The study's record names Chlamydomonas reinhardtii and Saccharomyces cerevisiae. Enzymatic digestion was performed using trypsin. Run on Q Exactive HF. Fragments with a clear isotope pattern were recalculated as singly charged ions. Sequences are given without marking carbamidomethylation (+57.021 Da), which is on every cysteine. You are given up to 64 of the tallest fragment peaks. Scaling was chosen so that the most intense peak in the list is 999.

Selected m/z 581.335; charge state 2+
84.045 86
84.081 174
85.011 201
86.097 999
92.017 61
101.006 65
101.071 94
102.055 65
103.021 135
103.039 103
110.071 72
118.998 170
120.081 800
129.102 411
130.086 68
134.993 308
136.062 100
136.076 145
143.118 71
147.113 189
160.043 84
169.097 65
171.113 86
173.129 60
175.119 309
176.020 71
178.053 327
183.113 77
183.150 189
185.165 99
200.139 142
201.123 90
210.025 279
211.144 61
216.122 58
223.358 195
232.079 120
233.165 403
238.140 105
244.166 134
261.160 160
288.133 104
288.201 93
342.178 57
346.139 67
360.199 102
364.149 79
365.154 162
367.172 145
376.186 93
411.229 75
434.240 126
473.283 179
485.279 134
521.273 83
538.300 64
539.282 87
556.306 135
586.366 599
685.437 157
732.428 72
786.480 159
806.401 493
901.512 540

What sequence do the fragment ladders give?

Converting the precursor at m/z 581.335 (2+) to neutral mass gives 1160.655 Da.

From a start of water plus a proton (19.018), the y ions read from the C-terminal end:
y1 175.119: +156.101 = R
y3 360.199: +185.080 = a gap (could be A + N, or G + Q, in either order)
y4 473.283: +113.084 = L/I
y5 586.366: +113.083 = L/I
y6 685.437: +99.071 = V
y7 786.480: +101.043 = T
y8 901.512: +115.032 = D
Gap between the last y ion and the whole peptide (MH+): 260.15 = a gap (could be F + L/I, in either order)

From a start of one proton (1.007), the b ions read from the N-terminal end:
b2 261.160: +260.153 = a gap (could be F + L/I, in either order)
b3 376.186: +115.026 = D

What the steps support is <gap 260.153>DTVLL<gap 185.080>R; they leave the rest open. L = Leu or Ile.

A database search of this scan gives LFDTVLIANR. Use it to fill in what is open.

260.153 = LF (calculated 260.152)
185.080 = AN (calculated 185.080)
Calculated mass 1160.655 Da; observed 1160.655 Da.

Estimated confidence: confident
Interpreted peaks: 86.097 = imm. L/I; 120.081 = imm. F; 586.366 = y5; 901.512 = y8; 233.165 = a2; 175.119 = y1; 473.283 = y4; 261.160 = b2; 786.480 = y7; 685.437 = y6; 360.199 = y3; 376.186 = b3; 201.123 = internal TV; 364.149 = internal FDT; 183.113 = internal TV-H2O; 346.139 = internal FDT-H2O; 173.129 = internal TV-CO